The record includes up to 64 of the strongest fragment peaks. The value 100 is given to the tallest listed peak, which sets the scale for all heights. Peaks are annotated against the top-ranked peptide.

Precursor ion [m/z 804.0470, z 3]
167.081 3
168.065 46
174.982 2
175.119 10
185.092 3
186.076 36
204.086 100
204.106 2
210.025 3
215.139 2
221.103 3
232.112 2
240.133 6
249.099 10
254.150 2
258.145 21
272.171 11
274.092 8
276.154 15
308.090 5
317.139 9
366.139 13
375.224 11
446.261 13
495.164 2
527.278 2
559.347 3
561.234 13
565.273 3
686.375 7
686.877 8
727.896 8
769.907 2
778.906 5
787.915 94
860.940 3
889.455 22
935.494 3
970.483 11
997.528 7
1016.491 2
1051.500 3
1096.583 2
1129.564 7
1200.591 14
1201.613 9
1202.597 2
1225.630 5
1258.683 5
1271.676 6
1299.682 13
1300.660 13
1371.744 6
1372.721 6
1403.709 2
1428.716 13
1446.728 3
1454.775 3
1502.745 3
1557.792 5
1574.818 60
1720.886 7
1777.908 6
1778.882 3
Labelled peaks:
- y2, 276.154
- y3, 375.224
- y4, 446.261
- y5, 559.347
- b2, 317.139
- b4, 527.278
- b9, 997.528
- b10, 1096.583
- b11, 1225.630
- y2-H2O, 258.145
- HexNAc-2H2O, 168.065
- HexNAc-H2O, 186.076
- HexNAc, 204.086
- HexHexNAc, 366.139
- Y0++, 686.375
- Y1++, 787.915
- Y1+Fuc++, 860.940
- Y2++, 889.455
- Y3++, 970.483
- Y4++, 1051.500
- Y0, 1371.744
- Y1, 1574.818
- Y1+Fuc, 1720.886
- Y2, 1777.908
- internal TL, 215.139
- Y0++ iso1, 686.877
Putative IDs:
1. C[Carbamidomethyl]RPINATLAVEK plus an N-glycan near 1038 Da; its composition is open	90%
Observed mass: 2409.119 Da

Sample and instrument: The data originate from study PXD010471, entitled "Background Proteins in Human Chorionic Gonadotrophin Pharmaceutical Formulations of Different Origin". Sample from Homo sapiens. Proteolytic enzyme: trypsin. Acquisition: HCD on Q Exactive.